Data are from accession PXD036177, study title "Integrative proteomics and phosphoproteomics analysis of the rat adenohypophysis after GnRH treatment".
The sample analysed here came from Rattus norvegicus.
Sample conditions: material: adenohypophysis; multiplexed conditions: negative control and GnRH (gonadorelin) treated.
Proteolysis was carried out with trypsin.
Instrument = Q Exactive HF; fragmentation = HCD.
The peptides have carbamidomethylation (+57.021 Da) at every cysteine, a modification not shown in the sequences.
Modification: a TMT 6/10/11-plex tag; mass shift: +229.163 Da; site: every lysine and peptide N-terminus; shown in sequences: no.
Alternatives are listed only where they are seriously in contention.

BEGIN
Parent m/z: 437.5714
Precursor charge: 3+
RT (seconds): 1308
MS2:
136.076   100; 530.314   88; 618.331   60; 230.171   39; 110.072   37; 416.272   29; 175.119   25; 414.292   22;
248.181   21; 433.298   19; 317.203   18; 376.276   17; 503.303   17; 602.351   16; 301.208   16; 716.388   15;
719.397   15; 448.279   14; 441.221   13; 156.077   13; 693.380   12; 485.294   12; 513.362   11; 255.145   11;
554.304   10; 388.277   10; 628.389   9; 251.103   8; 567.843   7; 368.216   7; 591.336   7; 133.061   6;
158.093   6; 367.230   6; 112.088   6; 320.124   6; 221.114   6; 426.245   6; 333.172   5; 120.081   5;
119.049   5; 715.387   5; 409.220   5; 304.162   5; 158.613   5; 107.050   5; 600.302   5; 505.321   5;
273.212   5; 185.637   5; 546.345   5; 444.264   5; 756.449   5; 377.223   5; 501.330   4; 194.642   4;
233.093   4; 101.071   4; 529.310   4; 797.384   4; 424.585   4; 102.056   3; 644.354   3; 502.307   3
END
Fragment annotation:
- 376.276: y1+
- 433.298: y2+
- 530.314: y3+
- 693.380: y4+
- 317.203: b1+
- 416.272: b2+
- 503.303: b3+
- 618.331: b4+
- 485.294: b3-H2O+
- 388.277: a2+
- 136.076: imm. Y
- 230.171: tag ion
First choice: SVSDYD[-18.0106]GK, fairly confident
Calculated monoisotopic mass: 1309.6920 Da; Precursor mass error: +0.3 ppm; Bonds covered: 7 of 7; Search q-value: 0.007; Stretches of unproven order: none